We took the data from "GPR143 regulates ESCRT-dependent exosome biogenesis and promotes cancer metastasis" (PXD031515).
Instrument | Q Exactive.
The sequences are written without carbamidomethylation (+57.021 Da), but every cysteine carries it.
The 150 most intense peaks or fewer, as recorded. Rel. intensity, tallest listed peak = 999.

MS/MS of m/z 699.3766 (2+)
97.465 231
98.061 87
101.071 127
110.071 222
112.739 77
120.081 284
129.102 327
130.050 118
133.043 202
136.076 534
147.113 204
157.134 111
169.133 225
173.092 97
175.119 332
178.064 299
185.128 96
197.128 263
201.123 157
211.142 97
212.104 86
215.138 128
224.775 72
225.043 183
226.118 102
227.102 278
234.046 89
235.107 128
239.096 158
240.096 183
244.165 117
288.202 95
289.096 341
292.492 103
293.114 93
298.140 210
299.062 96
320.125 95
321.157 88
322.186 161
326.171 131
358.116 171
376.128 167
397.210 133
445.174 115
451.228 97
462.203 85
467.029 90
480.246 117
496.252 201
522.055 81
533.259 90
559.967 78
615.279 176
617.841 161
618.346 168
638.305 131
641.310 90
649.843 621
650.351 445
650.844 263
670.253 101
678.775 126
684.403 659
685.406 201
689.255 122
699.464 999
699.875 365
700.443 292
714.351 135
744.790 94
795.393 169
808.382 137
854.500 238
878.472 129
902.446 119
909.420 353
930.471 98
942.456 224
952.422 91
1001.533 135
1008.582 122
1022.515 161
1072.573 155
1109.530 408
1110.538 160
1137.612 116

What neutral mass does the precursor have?
The calculation (m/z − 1.00728) × 2 returns 1396.739 Da.

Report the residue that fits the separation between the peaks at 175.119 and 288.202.
The interval measures 113.083 and matches leucine or isoleucine (L/I), residue mass 113.084.

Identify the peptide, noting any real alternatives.
VPEAM[Oxidation]GLPEAVLR [0.99]

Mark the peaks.
175.119 y1 +R | 288.202 y2 +L | 684.403 y6 | 854.500 y8 +GL | 1001.533 y9 +M[Oxidation] | 1072.573 y10 +A | 649.843 y12^2 +PE | 197.128 b2 +VP | 326.171 b3 +E | 397.210 b4 +A | 714.351 b7 +M[Oxidation]GL | 1008.582 y10-CH4SO | 1137.612 y11-CH4SO | 617.841 y12-CH4SO^2 | 480.246 b5-CH4SO | 650.351 b7-CH4SO | 169.133 a2 | 298.140 internal PEA | 445.174 internal PEAM[Oxidation] | 615.279 internal PEAM[Oxidation]GL | 618.346 y12-CH4SO^2 M+1 | 685.406 y6 M+1

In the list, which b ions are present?
b2, b3, b4 and b7.

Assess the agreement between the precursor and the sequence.
The mass error is +0.2 ppm, as the calculated m/z is 699.3765.

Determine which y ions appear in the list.
y1, y2, y6, y8, y9, y10 and y12.

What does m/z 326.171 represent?
The ion observed at m/z 326.171 is b3. It represents the first 3 residues (VPE), charge 1+.